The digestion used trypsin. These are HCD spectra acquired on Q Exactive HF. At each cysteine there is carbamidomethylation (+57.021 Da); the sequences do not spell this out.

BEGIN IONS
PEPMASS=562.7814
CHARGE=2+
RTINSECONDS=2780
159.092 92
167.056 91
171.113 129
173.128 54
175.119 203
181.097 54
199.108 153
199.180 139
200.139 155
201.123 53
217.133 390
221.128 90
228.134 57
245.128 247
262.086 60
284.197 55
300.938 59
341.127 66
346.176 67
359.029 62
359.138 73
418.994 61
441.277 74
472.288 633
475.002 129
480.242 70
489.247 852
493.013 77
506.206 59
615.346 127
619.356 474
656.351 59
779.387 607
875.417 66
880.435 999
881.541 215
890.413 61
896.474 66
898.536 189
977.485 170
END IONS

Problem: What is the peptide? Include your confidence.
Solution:
* FPTCFPSLR (99%)

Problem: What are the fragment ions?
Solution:
175.119,y1 +R
472.288,y4 +PSL
619.356,y5 +F
779.387,y6 +C
880.435,y7 +T
977.485,y8 +P
489.247,y8 2+
245.128,b2 +FP
346.176,b3 +T
506.206,b4 +C
228.134,y4-NH3 2+
480.242,y8-H2O 2+
217.133,a2
171.113,internal PT-CO
173.128,internal SL-CO
181.097,internal PT-H2O
199.108,internal PT
201.123,internal SL
262.086,internal TC
341.127,internal PTC-H2O
359.138,internal PTC

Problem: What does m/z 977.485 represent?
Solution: Ion y8 is the peak at m/z 977.485: the last 8 residues (PTCFPSLR), charge 1+.

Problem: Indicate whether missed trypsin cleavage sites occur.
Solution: None.

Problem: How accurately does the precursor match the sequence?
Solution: Theoretical m/z 562.7815; mass error -0.2 ppm.